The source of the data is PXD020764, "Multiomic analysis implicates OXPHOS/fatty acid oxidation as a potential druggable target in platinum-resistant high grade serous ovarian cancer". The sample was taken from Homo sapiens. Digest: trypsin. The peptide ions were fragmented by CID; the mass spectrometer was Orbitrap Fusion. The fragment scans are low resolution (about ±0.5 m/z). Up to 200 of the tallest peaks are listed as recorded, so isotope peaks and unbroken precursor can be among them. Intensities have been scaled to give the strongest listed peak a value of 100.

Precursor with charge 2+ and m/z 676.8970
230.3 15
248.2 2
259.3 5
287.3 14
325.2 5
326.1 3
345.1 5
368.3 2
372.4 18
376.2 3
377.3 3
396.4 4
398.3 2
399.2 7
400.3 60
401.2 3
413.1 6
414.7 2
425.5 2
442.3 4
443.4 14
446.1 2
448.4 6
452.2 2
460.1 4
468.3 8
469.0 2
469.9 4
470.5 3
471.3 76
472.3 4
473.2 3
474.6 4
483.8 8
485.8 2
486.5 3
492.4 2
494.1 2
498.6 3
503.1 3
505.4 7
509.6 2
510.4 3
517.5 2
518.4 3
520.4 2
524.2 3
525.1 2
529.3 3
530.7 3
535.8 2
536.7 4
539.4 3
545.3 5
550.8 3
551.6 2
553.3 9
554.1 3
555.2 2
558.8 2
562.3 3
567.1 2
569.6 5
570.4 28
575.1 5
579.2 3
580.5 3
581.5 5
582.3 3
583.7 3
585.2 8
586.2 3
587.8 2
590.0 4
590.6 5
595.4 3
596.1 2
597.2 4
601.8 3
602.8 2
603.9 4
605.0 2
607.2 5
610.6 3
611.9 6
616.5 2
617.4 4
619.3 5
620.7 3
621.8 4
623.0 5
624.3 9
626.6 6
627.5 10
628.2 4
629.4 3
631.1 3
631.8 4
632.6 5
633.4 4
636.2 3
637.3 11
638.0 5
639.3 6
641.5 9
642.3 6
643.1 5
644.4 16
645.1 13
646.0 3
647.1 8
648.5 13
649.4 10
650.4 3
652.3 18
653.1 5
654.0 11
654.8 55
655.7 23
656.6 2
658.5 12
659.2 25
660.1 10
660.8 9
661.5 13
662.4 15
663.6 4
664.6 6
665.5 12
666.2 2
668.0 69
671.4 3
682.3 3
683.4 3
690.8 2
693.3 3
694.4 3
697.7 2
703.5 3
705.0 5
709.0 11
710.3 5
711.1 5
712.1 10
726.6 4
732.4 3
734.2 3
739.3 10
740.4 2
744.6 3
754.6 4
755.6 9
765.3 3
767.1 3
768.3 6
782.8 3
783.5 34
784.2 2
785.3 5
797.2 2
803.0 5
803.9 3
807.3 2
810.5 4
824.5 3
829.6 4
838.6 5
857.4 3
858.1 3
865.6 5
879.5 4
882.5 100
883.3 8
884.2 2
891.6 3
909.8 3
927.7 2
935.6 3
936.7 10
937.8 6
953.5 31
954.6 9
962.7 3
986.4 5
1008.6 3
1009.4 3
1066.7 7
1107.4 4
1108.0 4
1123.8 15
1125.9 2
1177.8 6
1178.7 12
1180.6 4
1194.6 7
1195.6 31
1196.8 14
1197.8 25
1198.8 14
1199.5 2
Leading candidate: [+229.1629]-GLAPNTPGK[+42.0106]AR
Probability: 0.99
Competing matches: -
Monoisotopic mass: 1351.7775 Da | Precursor error: +1.4 ppm | Intensity explained: 31% | Taxon: Homo sapiens | Order not shown by the fragments: P4-N5, P7-A10
Peak labels:
m/z 287.3: b_1
m/z 400.3: b_2
m/z 401.2: b_2 13C
m/z 443.4: a_3
m/z 471.3: b_3
m/z 472.3: b_3 13C
m/z 570.4: y_5
m/z 668.0: prec-H2O++
m/z 671.4: y_6
m/z 783.5: b_6
m/z 882.5: y_8
m/z 883.3: y_8 13C
m/z 953.5: y_9
m/z 954.6: y_9 13C
m/z 1178.7: b_10